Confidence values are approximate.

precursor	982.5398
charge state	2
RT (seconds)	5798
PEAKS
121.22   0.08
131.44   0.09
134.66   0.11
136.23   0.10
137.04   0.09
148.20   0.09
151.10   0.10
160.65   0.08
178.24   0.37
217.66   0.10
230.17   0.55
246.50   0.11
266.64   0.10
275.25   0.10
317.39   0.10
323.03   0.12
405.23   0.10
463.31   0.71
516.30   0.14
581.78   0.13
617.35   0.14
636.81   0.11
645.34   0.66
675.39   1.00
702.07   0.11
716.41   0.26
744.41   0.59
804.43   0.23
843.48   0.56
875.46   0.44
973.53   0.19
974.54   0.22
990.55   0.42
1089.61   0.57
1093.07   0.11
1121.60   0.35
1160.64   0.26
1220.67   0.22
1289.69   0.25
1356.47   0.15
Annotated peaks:
- 463.31: y2+ +SK[TMT6plex]
- 675.39: y4+ +PD
- 804.43: y5+ +E
- 875.46: y6+ +A
- 974.54: y7+ +V
- 1121.60: y8+ +F
- 1220.67: y9+ +V
- 516.30: b3+ +[TMT6plex]-TGQ
- 645.34: b4+ +E
- 744.41: b5+ +V
- 843.48: b6+ +V
- 990.55: b7+ +F
- 1089.61: b8+ +V
- 1160.64: b9+ +A
- 1289.69: b10+ +E
- 617.35: a4+
- 716.41: a5+
- 973.53: p-H2O++
- 230.17: intact tag
Candidates, best first:
1) [TMT6plex]-TGQEVVFVAEPDSK[TMT6plex] (very strong)
Modified residues: a TMT 6/10/11-plex tag on the N-terminus and a TMT 6/10/11-plex tag on K14; Theoretical neutral mass: 1963.0668 Da; Precursor error: -0.9 ppm; Share of listed intensity explained: 76%; Bonds covered: 9 of 13; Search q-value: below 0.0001; Source protein: Dolichyl-diphosphooligosaccharide--protein glycosyltransferase subunit 2 (RPN2, A0ABI8AH34); Order taken from the database: T1-Q3, P11-D12, S13-K14

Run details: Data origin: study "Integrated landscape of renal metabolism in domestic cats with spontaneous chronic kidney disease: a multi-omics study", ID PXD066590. Organism of origin: Felis catus. The digesting enzyme was trypsin. Spectra were acquired on Orbitrap Fusion Lumos.